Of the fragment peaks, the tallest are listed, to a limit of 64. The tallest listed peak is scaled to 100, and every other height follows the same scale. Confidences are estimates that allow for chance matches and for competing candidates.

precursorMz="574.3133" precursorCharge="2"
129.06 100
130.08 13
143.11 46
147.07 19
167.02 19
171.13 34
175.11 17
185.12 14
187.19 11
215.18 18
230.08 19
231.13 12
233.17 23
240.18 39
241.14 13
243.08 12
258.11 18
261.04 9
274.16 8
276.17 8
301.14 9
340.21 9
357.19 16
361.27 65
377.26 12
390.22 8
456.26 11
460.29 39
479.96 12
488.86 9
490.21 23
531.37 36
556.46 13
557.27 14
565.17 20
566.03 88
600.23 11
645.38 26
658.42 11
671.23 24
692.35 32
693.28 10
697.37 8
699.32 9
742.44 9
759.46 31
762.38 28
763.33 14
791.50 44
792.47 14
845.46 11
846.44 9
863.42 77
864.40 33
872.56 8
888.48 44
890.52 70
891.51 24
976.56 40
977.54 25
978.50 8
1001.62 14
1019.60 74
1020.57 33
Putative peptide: KQ(+0.98)VVSDLTEK (very strong, 99%)
Elemental formula: C49H86N12O19; Monoisotopic mass: 1146.6132 Da; Mass error: -1.0 ppm; Bond coverage: 8 of 9; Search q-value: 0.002; Source protein: Large ribosomal subunit protein uL10 (rplJ, B8I5N0); Location: 11-20; Measured neutral mass: 1146.612 Da; Stretches of unproven order: S5-D6
Fragment assignments: 147.07 is y1; 276.17 is y2; 377.26 is y3; 490.21 is y4; 692.35 is y6; 791.50 is y7; 890.52 is y8; 1019.60 is y9; 258.11 is b2; 357.19 is b3; 456.26 is b4; 658.42 is b6; 872.56 is b8; 1001.62 is b9; 129.06 is y1-H2O; 240.18 is b2-H2O; 340.21 is b3-NH3; 693.28 is y6 iso1; 792.47 is y7 iso1; 891.51 is y8 iso1; 1020.57 is y9 iso1

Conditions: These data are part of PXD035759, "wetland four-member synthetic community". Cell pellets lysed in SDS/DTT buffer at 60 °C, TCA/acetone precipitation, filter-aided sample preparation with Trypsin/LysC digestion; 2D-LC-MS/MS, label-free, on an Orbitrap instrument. Conditions of this sample: organism: Ruminiclostridium cellulolyticum + Desulfovibrio vulgaris + Methanospirillum hungatei + Methanosaeta concilii; strain: H10 + Hildenborough + JF-1 + GP6; material: cells (quad-culture cell pellet); medium: modified VM medium with 10 g/L cellulose. The sample was digested using trypsin. Instrument used: LTQ Orbitrap Elite. Fragmentation used: HCD. MS2 resolution: low (0.5 m/z tolerance).